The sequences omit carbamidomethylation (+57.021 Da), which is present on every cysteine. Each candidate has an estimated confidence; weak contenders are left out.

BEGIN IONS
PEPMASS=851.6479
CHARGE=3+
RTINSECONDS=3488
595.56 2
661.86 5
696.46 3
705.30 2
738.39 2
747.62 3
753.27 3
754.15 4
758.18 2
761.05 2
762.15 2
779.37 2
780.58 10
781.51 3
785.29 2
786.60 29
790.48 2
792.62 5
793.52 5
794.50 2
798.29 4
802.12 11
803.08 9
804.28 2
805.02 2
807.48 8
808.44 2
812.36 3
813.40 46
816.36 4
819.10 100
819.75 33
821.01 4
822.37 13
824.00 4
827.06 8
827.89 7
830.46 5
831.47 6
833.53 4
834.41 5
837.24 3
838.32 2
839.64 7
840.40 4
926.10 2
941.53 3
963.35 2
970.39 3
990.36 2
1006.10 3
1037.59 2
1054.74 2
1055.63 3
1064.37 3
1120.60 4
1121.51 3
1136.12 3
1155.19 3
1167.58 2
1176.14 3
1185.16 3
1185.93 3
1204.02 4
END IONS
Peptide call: IAELEEERS[+79.9663]QGS[+79.9663]TSNS[+79.9663]DWM[+15.9949]K 0.40; or IAELEEERS[+79.9663]QGS[+79.9663]TS[+79.9663]NSDWM[+15.9949]K 0.15; or IAELEEERS[+79.9663]QGST[+79.9663]SNS[+79.9663]DWM[+15.9949]K 0.05; or IAELEEERS[+79.9663]QGSTS[+79.9663]NS[+79.9663]DWM[+15.9949]K 0.05; or other 0.35
Observed mass: 2551.922 Da
Ions assigned for the leading candidate:
m/z 1064.37: y8
m/z 970.39: b8
m/z 1167.58: b10-H3PO4
m/z 696.46: b12-H3PO4++
m/z 819.10: precursor-H3PO4+++

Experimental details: The sample material stems from Mus musculus. The sample: material: hippocampus; time: 9 months of age; extract: TiO2-enriched phosphopeptides. Proteins were subjected to digestion with trypsin. Mass spectrometer: LTQ Orbitrap Elite. Fragmentation method: CID. MS2 resolution: low (0.5 m/z tolerance).